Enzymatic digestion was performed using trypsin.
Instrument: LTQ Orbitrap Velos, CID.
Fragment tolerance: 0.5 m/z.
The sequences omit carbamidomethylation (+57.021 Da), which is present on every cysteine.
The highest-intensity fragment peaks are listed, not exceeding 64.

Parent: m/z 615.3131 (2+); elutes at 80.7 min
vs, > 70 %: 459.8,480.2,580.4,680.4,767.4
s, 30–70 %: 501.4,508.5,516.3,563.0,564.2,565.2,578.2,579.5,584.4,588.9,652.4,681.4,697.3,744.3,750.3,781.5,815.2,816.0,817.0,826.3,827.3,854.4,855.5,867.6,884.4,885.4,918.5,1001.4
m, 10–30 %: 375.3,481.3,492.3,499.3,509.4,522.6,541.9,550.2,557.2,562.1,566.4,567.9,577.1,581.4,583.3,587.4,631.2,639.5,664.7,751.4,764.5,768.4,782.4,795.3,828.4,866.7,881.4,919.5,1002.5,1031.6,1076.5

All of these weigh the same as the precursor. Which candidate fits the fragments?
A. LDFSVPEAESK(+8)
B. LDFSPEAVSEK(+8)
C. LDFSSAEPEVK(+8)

Choose C, LDFSSAEPEVK(+8).

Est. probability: 0.98
Marked peaks: 480.2 y4, 680.4 y6, 767.4 y7, 854.4 y8, 1001.4 y9, 501.4 y9^2+, 550.2 b5, 750.3 b7, 481.3 y4 iso1, 681.4 y6 iso1, 768.4 y7 iso1, 855.5 y8 iso1, 1002.5 y9 iso1